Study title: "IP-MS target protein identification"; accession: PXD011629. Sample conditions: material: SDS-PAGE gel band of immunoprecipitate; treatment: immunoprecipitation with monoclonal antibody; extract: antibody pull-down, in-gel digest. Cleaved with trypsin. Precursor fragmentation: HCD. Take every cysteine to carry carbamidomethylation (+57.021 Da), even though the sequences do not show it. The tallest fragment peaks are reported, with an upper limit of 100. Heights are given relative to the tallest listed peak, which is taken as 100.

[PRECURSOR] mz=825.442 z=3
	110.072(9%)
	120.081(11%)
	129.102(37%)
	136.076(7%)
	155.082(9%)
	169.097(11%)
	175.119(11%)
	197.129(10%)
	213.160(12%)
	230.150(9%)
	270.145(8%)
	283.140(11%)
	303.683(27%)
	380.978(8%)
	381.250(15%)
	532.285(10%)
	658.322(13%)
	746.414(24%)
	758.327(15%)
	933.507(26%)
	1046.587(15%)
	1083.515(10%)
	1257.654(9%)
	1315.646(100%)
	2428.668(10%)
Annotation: y(1) (175.119), y(10) (1315.646), y(10)++ (658.322), b(2) (230.150), b(9) (933.507), b(10) (1046.587), int PG (155.082), int PV (197.129), int PGQ (283.140), int PVAL (381.250), F immonium (120.081), Y immonium (136.076)
Leading candidate: TKVSSYPVALIPGQFQEYYKR [90%]
Calculated mass: 2473.3005 Da | Cleavages seen: 5 of 20 | Source protein: PHD finger protein 10 (PHF10, Q8WUB8) | Residues: 248-268 | Species: Homo sapiens